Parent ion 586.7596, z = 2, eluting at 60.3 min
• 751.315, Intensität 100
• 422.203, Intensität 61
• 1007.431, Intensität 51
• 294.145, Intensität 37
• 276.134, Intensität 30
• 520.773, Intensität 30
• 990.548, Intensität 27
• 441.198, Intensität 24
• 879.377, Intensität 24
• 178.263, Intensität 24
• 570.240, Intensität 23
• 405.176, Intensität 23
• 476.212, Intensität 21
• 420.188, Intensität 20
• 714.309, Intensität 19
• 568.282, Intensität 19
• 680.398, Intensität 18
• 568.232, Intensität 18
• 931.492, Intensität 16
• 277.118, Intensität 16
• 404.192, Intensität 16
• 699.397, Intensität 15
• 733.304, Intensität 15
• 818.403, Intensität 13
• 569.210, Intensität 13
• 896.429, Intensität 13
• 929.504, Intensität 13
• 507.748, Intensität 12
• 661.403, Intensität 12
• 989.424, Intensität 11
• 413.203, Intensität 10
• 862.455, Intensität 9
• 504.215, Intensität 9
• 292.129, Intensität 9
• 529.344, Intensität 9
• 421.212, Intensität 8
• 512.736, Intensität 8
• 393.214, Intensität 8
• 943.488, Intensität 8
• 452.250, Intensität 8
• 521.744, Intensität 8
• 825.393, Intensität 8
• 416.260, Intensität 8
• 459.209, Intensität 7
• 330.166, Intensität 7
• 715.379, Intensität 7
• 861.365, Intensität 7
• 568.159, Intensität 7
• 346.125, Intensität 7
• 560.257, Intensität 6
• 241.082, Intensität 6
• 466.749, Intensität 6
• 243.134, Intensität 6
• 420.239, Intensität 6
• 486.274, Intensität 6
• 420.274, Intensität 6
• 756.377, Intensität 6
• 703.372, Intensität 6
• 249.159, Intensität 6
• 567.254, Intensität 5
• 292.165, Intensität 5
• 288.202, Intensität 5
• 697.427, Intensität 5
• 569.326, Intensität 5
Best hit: EESLEYQQF
Estimated confidence: 99%
Modifications: none
Chemical formula: C52H73N11O20
Mass error: +1.1 ppm
Share of listed intensity explained: 54%
Bonds covered: 5 of 8
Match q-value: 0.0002
Protein match: Spectrin alpha chain, non-erythrocytic 1 (SPTAN1, Q13813)
Neutral mass: 1171.505 Da
Order not shown by the fragments: E1-S3, E5-Y6
Fragment matches:
- 294.15: y2
- 422.20: y3
- 714.31: y5
- 346.13: b3
- 459.21: b4
- 751.32: b6
- 879.38: b7
- 1007.43: b8
- 276.13: y2-H2O
- 277.12: y2-NH3
- 404.19: y3-H2O
- 405.18: y3-NH3
- 567.25: y4-H2O
- 241.08: b2-H2O
- 441.20: b4-H2O
- 570.24: b5-H2O
- 733.30: b6-H2O
- 861.37: b7-H2O
- 989.42: b8-H2O
- 243.13: int(LE)
- 292.13: int(YQ)
- 330.17: int(ESL)
- 420.19: int(YQQ)

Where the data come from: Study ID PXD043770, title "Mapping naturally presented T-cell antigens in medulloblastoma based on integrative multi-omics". Sample species: Homo sapiens. Sample details: material: brain tumor tissue; clinical group: medulloblastoma; extract: HLA class I immunoprecipitation (W6/32). Keep in mind that nobody digested this sample with a protease before measuring it. Instrument: Orbitrap Fusion Lumos; fragmentation: CID.